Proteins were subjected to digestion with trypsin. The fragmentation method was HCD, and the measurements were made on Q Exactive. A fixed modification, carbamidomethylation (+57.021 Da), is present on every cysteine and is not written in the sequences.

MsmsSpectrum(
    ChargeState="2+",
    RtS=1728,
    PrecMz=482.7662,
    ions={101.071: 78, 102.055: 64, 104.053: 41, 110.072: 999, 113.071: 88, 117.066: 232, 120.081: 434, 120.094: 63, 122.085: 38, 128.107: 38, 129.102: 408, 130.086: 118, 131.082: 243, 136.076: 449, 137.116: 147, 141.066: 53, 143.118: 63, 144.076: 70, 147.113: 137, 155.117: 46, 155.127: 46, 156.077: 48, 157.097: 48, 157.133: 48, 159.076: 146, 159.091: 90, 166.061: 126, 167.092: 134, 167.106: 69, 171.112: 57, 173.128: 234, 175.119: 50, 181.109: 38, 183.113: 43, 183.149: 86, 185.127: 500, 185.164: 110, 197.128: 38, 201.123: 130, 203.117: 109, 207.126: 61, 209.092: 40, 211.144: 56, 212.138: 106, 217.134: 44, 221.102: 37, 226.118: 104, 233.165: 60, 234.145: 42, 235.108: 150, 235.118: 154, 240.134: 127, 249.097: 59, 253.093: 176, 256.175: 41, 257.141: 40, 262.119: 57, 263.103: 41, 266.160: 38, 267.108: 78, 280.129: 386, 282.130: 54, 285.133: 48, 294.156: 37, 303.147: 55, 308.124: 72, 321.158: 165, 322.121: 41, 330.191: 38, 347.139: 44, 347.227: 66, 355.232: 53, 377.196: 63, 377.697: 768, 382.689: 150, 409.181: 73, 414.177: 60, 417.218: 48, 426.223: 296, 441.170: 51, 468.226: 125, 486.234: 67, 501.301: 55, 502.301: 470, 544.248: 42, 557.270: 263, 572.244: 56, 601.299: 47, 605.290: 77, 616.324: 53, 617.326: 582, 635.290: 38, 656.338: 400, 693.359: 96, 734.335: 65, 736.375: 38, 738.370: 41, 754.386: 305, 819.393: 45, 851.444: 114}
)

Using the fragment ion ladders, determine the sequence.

The precursor is at m/z 482.7662, its charge is 2+, and its neutral mass is 963.518 Da.

y series, read from the C-terminus, starting from water plus a proton (19.018):
y1 185.127: +166.109 = R(+10.01)
y3 355.232: +170.105 = maybe A + V, or G + L/I; order not shown
y4 502.301: +147.069 = F
y5 617.326: +115.025 = D
y6 754.386: +137.060 = H
y7 851.444: +97.058 = P
Last y -> MH+ (whole peptide): 113.08 = L/I

That gives LPHDF[170.105]R[Label:13C(6)15N(4)]; these steps do not settle the rest. Any L could be I.

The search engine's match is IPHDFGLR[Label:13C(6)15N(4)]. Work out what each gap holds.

GL accounts for the 170.105 gap (calc. 170.106).
The peptide's calculated mass is 963.517 Da.

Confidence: 0.99
Peak annotations:
| m/z | ion |
|---|---|
| 185.127 | y1 |
| 355.232 | y3 |
| 502.301 | y4 |
| 617.326 | y5 |
| 754.386 | y6 |
| 377.697 | y6^2+ |
| 851.444 | y7 |
| 426.223 | y7^2+ |
| 211.144 | b2 |
| 736.375 | y6-H2O |
| 417.218 | y7-H2O^2+ |
| 330.191 | b3-H2O |
| 183.149 | a2 |
| 110.072 | Imm-H |
| 120.081 | Imm-F |